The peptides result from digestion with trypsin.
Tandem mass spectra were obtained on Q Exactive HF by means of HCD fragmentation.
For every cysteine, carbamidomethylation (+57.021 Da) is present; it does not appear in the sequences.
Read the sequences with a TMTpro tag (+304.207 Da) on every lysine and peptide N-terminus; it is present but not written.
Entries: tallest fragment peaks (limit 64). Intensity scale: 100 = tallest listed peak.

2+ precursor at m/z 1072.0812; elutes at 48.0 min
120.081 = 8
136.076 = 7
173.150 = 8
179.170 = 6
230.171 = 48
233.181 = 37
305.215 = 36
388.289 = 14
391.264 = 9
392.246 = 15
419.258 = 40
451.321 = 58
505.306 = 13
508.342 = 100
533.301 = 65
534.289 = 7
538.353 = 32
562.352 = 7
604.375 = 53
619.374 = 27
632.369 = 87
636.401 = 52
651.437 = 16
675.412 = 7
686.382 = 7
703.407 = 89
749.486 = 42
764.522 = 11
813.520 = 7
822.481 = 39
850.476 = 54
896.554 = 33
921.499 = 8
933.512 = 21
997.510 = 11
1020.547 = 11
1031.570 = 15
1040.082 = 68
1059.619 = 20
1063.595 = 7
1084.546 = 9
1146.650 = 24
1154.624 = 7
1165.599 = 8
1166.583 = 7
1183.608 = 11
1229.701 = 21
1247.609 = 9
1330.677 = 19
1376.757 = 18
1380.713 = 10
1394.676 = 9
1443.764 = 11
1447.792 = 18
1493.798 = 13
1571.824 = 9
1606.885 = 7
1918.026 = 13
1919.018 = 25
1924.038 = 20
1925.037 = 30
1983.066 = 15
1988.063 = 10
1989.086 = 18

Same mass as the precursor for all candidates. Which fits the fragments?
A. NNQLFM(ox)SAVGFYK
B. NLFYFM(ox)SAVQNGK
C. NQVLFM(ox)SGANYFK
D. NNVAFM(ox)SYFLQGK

Answer D: NNVAFM(ox)SYFLQGK. Matches (b and y ions) = 4 for A, 4 for B, 2 for C and 16 for D.

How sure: almost certain, 99%
Annotated peaks: 508.342 -> y2, 703.407 -> b4, 632.369 -> b3, 1040.082 -> parent-CH4SO 2+, 533.301 -> b2, 451.321 -> y1, 850.476 -> b5, 604.375 -> a3, 636.401 -> y3, 749.486 -> y4, 419.258 -> b1, 822.481 -> a5, 305.215 -> cleaved tag, 896.554 -> y5, 619.374 -> y3-NH3, 1146.650 -> y7, 933.512 -> b6-CH4SO, 1059.619 -> y6, 1330.677 -> b9-CH4SO, 1376.757 -> y9-CH4SO, 1447.792 -> y10-CH4SO, 505.306 -> a2, 997.510 -> b6, 1443.764 -> b10-CH4SO, 1183.608 -> b8-CH4SO, 1020.547 -> b7-CH4SO, 1394.676 -> b9, 1571.824 -> b11-CH4SO, 1247.609 -> b8, 391.264 -> a1, 1084.546 -> b7, 120.081 -> immonium F, 686.382 -> b4-NH3, 675.412 -> a4, 136.076 -> immonium Y